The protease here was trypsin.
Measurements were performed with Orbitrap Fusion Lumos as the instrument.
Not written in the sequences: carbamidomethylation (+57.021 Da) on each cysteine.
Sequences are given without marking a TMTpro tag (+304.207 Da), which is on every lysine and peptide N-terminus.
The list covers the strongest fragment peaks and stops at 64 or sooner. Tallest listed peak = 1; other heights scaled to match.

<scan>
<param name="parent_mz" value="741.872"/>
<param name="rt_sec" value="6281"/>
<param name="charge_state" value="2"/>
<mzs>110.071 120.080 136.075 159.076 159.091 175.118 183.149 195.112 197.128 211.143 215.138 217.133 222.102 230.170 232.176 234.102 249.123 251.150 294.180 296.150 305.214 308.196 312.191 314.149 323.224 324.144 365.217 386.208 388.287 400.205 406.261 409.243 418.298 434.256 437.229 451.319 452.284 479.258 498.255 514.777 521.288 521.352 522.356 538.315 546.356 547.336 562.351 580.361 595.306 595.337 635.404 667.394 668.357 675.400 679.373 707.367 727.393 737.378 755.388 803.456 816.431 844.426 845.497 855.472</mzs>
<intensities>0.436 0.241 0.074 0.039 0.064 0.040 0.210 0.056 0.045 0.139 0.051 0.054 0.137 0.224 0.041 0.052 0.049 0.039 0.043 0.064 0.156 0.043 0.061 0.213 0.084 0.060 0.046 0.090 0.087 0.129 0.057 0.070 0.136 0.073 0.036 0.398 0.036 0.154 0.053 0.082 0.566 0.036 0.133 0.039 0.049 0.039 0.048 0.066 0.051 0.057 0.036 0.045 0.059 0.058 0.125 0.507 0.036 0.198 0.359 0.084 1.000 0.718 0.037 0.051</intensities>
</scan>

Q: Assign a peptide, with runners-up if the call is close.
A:
1) TDWHLAFTGM (good, 95%)

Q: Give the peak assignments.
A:
| m/z | ion |
|---|---|
| 406.261 | b1 |
| 521.288 | b2 |
| 707.367 | b3 |
| 844.426 | b4 |
| 479.258 | b5++ |
| 514.777 | b6++ |
| 679.373 | a3 |
| 816.431 | a4 |
| 437.229 | int. WHL |
| 110.071 | immonium H |
| 120.080 | immonium F |
| 159.091 | immonium W |
| 305.214 | cleaved tag |

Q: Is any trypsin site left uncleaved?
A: Missed sites: 0.

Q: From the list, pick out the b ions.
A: b1, b2, b3, b4, b5 and b6.

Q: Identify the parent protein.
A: Protein PRRC1 (Prrc1, Q3UPH1), residues 408 to 417.